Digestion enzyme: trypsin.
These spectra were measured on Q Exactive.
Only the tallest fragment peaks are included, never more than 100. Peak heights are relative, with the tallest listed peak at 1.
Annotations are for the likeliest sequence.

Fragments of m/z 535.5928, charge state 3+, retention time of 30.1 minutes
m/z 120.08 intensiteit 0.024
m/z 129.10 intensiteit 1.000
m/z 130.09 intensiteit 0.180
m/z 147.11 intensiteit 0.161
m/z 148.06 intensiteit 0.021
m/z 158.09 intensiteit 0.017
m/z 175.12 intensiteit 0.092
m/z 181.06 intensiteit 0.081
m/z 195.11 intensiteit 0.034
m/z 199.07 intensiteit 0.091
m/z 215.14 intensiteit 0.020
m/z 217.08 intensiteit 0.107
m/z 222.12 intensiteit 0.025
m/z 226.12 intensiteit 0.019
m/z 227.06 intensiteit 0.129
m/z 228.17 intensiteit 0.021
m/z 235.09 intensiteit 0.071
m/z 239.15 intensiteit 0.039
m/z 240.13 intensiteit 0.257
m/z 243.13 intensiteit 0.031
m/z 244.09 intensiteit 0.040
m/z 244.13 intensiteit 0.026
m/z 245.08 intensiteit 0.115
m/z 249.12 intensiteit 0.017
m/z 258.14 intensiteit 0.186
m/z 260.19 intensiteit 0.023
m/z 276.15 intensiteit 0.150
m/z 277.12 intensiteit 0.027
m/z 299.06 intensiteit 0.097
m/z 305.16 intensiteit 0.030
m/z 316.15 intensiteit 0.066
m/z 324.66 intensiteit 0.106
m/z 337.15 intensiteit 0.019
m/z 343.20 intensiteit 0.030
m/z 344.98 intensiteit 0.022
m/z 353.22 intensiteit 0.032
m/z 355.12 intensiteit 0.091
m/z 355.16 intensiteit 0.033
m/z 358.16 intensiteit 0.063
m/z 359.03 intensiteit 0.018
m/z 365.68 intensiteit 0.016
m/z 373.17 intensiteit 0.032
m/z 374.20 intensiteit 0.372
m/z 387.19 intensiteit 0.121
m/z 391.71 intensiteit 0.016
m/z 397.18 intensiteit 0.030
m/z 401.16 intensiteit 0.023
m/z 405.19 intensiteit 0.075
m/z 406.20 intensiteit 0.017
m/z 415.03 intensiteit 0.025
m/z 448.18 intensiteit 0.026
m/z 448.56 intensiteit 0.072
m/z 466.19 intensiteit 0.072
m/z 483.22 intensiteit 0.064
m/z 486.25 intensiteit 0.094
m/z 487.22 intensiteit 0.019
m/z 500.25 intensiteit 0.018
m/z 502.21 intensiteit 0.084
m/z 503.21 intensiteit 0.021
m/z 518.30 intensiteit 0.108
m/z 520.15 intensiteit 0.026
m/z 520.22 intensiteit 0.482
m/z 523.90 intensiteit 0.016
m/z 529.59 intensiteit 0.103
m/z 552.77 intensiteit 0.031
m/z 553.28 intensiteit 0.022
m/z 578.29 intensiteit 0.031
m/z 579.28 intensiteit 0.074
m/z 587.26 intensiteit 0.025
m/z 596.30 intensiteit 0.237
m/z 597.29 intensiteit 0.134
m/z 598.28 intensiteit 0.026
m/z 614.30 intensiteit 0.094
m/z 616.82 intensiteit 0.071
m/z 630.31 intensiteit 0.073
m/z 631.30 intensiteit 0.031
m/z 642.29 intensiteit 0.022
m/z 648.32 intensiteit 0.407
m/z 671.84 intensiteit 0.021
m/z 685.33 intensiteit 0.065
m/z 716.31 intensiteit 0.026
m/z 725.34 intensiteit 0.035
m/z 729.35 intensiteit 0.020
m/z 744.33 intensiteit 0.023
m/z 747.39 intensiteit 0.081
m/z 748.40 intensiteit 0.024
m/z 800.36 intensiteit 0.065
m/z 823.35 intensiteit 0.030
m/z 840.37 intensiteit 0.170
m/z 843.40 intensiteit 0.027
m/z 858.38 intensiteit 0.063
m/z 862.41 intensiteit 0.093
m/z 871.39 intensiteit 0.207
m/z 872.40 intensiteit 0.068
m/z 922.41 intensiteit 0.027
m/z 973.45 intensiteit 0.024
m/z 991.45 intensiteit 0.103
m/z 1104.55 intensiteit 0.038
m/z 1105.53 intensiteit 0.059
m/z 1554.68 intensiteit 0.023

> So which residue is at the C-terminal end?
Lysine, K.

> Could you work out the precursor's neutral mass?
1603.757 Da, from (m/z − 1.00728) × 3.

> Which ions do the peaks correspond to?
- 129.10: y1-H2O
- 130.09: y1-NH3
- 147.11: y1
- 215.14: internal IE-CO
- 217.08: a2
- 227.06: b2-H2O
- 228.17: internal VK
- 243.13: internal IE
- 244.09: internal DQ
- 244.13: internal KD
- 245.08: b2
- 258.14: y2-H2O
- 276.15: y2
- 316.15: y5-NH3^2+
- 324.66: y5^2+
- 343.20: internal DVK
- 355.12: b3-H2O
- 355.16: internal KDE-H2O
- 358.16: internal IED
- 365.68: y6-NH3^2+
- 373.17: internal KDE
- 374.20: y6^2+
- 387.19: y3-H2O
- 405.19: y3
- 483.22: b4-H2O
- 486.25: internal KIED
- 487.22: y8-H2O^2+
- 502.21: y4-H2O
- 520.22: y4
- 529.59: precursor-H2O^3+
- 552.77: y9^2+
- 596.30: b5-H2O
- 614.30: b5
- 616.82: y10^2+
- 630.31: y5-H2O
- 648.32: y5
- 671.84: y11-H2O^2+
- 725.34: b6-H2O
- 729.35: y12-H2O^2+
- 747.39: y6
- 840.37: b7-H2O
- 858.38: b7
- 862.41: y7
- 973.45: y8-H2O
- 991.45: y8
- 1104.55: y9

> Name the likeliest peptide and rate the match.
EDQKIEDVKDEEK
Confidence in the match: almost certain, 99%

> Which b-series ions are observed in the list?
b2, b5 and b7.